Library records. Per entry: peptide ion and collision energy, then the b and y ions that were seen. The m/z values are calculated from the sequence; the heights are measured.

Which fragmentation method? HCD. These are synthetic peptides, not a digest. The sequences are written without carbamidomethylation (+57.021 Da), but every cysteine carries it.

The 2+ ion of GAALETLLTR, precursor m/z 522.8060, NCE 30
BEGIN PEAKS
916.5462 120 <y(8)>,
845.5091 290 <y(7)>,
732.4250 999 <y(6)>,
656.3614 10 <b(7)>,
603.3824 649 <y(5)>,
543.2773 20 <b(6)>,
502.3347 180 <y(4)>,
458.7767 10 <y(8)++>,
442.2296 40 <b(5)>,
423.2582 40 <y(7)++>,
389.2507 210 <y(3)>,
313.1870 120 <b(4)>,
276.1666 130 <y(2)>,
200.1030 589 <b(3)>,
175.1190 50 <y(1)>,
129.0659 170 <b(2)>
END PEAKS

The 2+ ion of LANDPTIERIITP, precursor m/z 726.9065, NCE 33
BEGIN PEAKS
1337.7423 120 <b(12)>,
1268.6844 100 <y(11)>,
1236.6947 260 <b(11)>,
1154.6416 140 <y(10)>,
1123.6106 140 <b(10)>,
1039.6146 999 <y(9)>,
1010.5266 80 <b(9)>,
942.5618 150 <y(8)>,
841.5142 80 <y(7)>,
728.4301 140 <y(6)>,
599.3875 60 <y(5)>,
562.3090 100 <b(10)++>,
520.3110 90 <y(9)++>,
505.7669 110 <b(9)++>,
414.1983 330 <b(4)>,
299.1714 170 <b(3)>,
217.1183 599 <y(2)>,
185.1284 420 <b(2)>,
116.0706 539 <y(1)>
END PEAKS

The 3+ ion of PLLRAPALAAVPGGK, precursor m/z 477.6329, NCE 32
BEGIN PEAKS
1073.6830 10 <b(11)>,
974.6146 80 <b(10)>,
903.5775 50 <b(9)>,
832.5403 140 <b(8)>,
719.4563 350 <b(7)>,
712.4352 30 <y(8)>,
667.4194 90 <y(14)++>,
610.8773 120 <y(13)++>,
599.3511 160 <y(7)>,
551.3664 60 <b(5)>,
528.3140 120 <y(6)>,
487.8109 20 <b(10)++>,
480.3293 20 <b(4)>,
457.2769 90 <y(5)>,
452.2924 100 <b(9)++>,
416.7738 80 <b(8)++>,
360.2318 130 <b(7)++>,
358.2085 999 <y(4)>,
324.7132 40 <b(6)++>,
276.1868 40 <b(5)++>,
261.1557 90 <y(3)>,
211.1441 40 <b(2)>,
204.1343 60 <y(2)>,
179.6079 20 <y(4)++>,
147.1128 20 <y(1)>
END PEAKS

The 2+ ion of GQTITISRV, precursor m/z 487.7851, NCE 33
BEGIN PEAKS
789.4828 490 <y(7)>,
688.4352 320 <y(6)>,
575.3511 999 <y(5)>,
474.3035 230 <y(4)>,
361.2194 180 <y(3)>,
287.1350 200 <b(3)>,
274.1874 30 <y(2)>,
186.0873 430 <b(2)>
END PEAKS

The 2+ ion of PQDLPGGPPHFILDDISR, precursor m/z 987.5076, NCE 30
BEGIN PEAKS
1748.8966 40 <y(16)>,
1599.7802 50 <b(15)>,
1520.7856 879 <y(14)>,
1484.7533 80 <b(14)>,
1423.7328 120 <y(13)>,
1369.7263 20 <b(13)>,
1366.7114 90 <y(12)>,
1309.6899 300 <y(11)>,
1256.6422 70 <b(12)>,
1212.6372 120 <y(10)>,
1143.5582 80 <b(11)>,
1115.5844 60 <y(9)>,
996.4897 60 <b(10)>,
978.5255 240 <y(8)>,
938.9813 40 <y(17)++>,
874.9520 130 <y(16)++>,
831.4570 110 <y(7)>,
817.4385 380 <y(15)++>,
760.8964 999 <y(14)++>,
718.3730 140 <y(6)>,
712.3701 60 <y(13)++>,
683.8593 70 <y(12)++>,
665.3253 70 <b(7)>,
655.3486 170 <y(11)++>,
608.3038 20 <b(6)>,
605.2889 90 <y(5)>,
551.2824 50 <b(5)>,
490.2620 290 <y(4)>,
454.2296 549 <b(4)>,
375.2350 200 <y(3)>,
341.1456 909 <b(3)>,
262.1510 50 <y(2)>,
226.1186 220 <b(2)>,
175.1190 100 <y(1)>
END PEAKS

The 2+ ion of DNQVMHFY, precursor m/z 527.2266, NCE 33
BEGIN PEAKS
824.3760 490 <y(6)>,
725.3035 60 <b(6)>,
696.3174 450 <y(5)>,
597.2490 999 <y(4)>,
588.2446 20 <b(5)>,
466.2085 969 <y(3)>,
457.2041 120 <b(4)>,
358.1357 480 <b(3)>,
329.1496 310 <y(2)>,
230.0771 559 <b(2)>,
182.0812 340 <y(1)>
END PEAKS

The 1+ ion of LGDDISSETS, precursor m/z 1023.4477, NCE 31
BEGIN PEAKS
918.4051 30 <b(9)>,
817.3574 90 <b(8)>,
688.3148 60 <b(7)>,
601.2828 110 <b(6)>,
514.2507 220 <b(5)>,
510.2042 30 <y(5)>,
401.1667 999 <b(4)>,
286.1397 150 <b(3)>,
207.0975 80 <y(2)>,
171.1128 40 <b(2)>
END PEAKS

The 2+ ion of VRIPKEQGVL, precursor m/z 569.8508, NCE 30
BEGIN PEAKS
908.5312 115 <b(8)>,
851.5098 115 <b(7)>,
770.4407 103 <y(7)>,
723.4512 253 <b(6)>,
594.4086 310 <b(5)>,
520.3166 92 <y(9)++>,
504.3035 999 <b(9)++>,
454.7693 218 <b(8)++>,
426.2585 264 <b(7)++>,
416.2504 115 <y(4)>,
369.2609 597 <b(3)>,
256.1768 310 <b(2)>,
231.1703 103 <y(2)>,
132.1019 138 <y(1)>
END PEAKS

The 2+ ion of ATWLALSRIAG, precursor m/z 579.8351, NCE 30
BEGIN PEAKS
1012.5938 70 <b(9)>,
986.5782 120 <y(9)>,
899.5098 130 <b(8)>,
800.4988 480 <y(8)>,
687.4148 999 <y(7)>,
656.3766 20 <b(6)>,
616.3777 430 <y(6)>,
543.2925 60 <b(5)>,
503.2936 300 <y(5)>,
493.7927 20 <y(9)++>,
472.2554 100 <b(4)>,
450.2585 80 <b(8)++>,
416.2616 50 <y(4)>,
359.1714 200 <b(3)>,
173.0921 80 <b(2)>,
147.0764 70 <y(2)>
END PEAKS

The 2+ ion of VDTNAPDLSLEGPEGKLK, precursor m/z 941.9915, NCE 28
BEGIN PEAKS
1453.7897 70 <y(14)>,
1382.7526 999 <y(13)>,
1285.6998 40 <y(12)>,
1170.6729 130 <y(11)>,
1155.5529 40 <b(11)>,
1057.5887 240 <y(10)>,
1026.5103 10 <b(10)>,
970.5568 130 <y(9)>,
913.4261 30 <b(9)>,
892.4573 70 <y(17)++>,
857.4727 120 <y(8)>,
834.9438 490 <y(16)++>,
784.4199 90 <y(15)++>,
728.4301 310 <y(7)>,
727.3985 170 <y(14)++>,
713.3101 40 <b(7)>,
691.8799 380 <y(13)++>,
671.4086 60 <y(6)>,
598.2831 30 <b(6)>,
501.2303 460 <b(5)>,
445.3133 80 <y(4)>,
430.1932 70 <b(4)>,
388.2918 10 <y(3)>,
316.1503 40 <b(3)>,
260.1969 70 <y(2)>,
215.1026 60 <b(2)>,
147.1128 40 <y(1)>
END PEAKS

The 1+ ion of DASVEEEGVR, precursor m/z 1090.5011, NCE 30
BEGIN PEAKS
975.4742 999 <y(9)>,
631.2570 80 <b(6)>,
589.2940 280 <y(5)>,
502.2144 60 <b(5)>,
460.2514 220 <y(4)>,
331.2088 450 <y(3)>,
274.1874 60 <y(2)>,
274.1034 70 <b(3)>,
175.1190 310 <y(1)>
END PEAKS